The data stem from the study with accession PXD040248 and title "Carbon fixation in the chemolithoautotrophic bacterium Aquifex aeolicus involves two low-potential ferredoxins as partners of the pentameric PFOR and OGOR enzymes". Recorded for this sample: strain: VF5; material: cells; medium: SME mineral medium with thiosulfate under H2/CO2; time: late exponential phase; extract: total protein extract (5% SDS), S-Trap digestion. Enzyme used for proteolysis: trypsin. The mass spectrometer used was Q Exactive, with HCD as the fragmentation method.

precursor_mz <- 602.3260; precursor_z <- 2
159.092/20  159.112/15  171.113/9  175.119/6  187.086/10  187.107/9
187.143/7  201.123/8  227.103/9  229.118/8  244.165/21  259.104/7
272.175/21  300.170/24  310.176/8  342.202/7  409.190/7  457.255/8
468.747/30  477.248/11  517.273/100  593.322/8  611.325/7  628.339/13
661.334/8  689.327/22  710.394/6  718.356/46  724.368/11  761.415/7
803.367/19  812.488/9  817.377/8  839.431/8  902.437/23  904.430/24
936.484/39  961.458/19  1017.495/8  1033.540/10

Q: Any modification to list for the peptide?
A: None to report.

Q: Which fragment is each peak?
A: 310.18 y2, 611.33 y5, 710.39 y6, 839.43 y7, 936.48 y8, 468.75 y8++, 1033.54 y9, 517.27 y9++, 171.11 b2, 593.32 b6

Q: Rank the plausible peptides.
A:
- VAPPEVGIMYK (prob. 0.99)

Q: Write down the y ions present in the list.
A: y2, y5, y6, y7, y8 and y9.